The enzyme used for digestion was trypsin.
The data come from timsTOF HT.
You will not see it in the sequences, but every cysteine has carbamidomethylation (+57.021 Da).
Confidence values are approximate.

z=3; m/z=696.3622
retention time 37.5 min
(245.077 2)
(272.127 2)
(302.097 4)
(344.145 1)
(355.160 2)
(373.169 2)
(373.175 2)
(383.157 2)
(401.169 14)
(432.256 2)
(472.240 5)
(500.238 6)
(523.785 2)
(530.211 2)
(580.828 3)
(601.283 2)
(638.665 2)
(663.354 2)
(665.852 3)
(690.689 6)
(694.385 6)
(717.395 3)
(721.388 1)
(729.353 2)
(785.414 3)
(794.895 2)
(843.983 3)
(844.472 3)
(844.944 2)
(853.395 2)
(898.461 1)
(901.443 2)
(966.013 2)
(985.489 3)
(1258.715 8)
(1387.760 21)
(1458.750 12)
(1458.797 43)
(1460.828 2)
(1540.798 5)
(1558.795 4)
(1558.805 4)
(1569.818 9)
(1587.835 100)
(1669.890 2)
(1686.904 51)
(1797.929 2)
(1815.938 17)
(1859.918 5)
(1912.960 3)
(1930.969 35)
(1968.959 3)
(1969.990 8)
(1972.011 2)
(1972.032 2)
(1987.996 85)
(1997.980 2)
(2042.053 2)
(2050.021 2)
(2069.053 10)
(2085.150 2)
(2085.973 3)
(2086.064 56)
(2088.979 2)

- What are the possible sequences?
  VGDEVEAEVLTLDREERK [0.99]

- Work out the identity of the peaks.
  m/z 245.08: int. DE
m/z 272.13: b3
m/z 302.10: int. GDE
m/z 344.15: int. DEV
m/z 373.18: a4
m/z 383.16: b4-H2O
m/z 401.17: b4
m/z 432.26: y3
m/z 472.24: a5
m/z 500.24: b5
m/z 523.79: y8^2
m/z 690.69: p-NH3^3
m/z 694.39: y11^2
m/z 717.40: y5
m/z 721.39: y12-NH3^2
m/z 785.41: y13-H2O^2
m/z 985.49: y17-H2O^2
m/z 1258.72: y10
m/z 1387.76: y11
m/z 1458.80: y12
m/z 1569.82: y13-H2O
m/z 1587.84: y13
m/z 1669.89: y14-NH3
m/z 1686.90: y14
m/z 1797.93: y15-H2O
m/z 1815.94: y15
m/z 1912.96: y16-H2O
m/z 1930.97: y16
m/z 1969.99: y17-H2O
m/z 1988.00: y17

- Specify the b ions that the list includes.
  b3, b4 and b5.